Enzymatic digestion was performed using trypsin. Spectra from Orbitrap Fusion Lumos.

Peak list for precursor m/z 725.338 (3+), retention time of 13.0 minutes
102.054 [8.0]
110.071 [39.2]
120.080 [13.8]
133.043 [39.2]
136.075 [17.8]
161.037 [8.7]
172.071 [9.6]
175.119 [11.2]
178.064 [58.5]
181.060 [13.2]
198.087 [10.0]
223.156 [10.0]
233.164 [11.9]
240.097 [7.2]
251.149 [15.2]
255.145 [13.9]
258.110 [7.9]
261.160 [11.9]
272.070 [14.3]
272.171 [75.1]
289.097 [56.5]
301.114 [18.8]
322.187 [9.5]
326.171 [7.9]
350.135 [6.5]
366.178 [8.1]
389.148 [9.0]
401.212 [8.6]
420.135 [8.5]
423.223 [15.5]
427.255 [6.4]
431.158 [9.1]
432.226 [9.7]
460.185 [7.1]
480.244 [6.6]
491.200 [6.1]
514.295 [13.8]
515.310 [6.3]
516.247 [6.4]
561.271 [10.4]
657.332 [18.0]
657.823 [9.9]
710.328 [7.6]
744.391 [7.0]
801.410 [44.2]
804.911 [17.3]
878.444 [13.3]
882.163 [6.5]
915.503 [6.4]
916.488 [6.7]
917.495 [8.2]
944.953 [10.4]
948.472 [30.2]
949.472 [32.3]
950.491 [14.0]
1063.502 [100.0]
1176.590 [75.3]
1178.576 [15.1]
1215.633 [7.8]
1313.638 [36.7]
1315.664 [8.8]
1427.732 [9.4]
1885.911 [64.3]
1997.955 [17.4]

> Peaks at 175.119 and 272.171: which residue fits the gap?
Gap of 97.052 observed, consistent with residue mass 97.053 for proline (P).

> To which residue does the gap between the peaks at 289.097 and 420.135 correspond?
A residue mass of 131.040, that of methionine (M), matches the observed gap of 131.038.

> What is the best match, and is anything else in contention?
C[+57.0215]QMEQALHLDFGTELEPR 0.99

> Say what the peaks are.
175.119: y1 +R
272.171: y2 +P
401.212: y3 +E
514.295: y4 +L
744.391: y6 +TE
801.410: y7 +G
948.472: y8 +F
1063.502: y9 +D
1176.590: y10 +L
1313.638: y11 +H
657.332: y11²⁺
1885.911: y16
289.097: b2 +C[+57.0215]Q
420.135: b3 +M
255.145: y2-NH3
804.911: y14-NH3²⁺
272.070: b2-NH3
491.200: b8-NH3²⁺
133.043: a1
223.156: internal LH-CO
240.097: internal EQ-H2O
251.149: internal LH
258.110: internal EQ
322.187: internal ALH
366.178: internal HLD
389.148: internal QME
460.185: internal MEQA
102.054: imm E
110.071: imm H
120.080: imm F
949.472: y8 M+1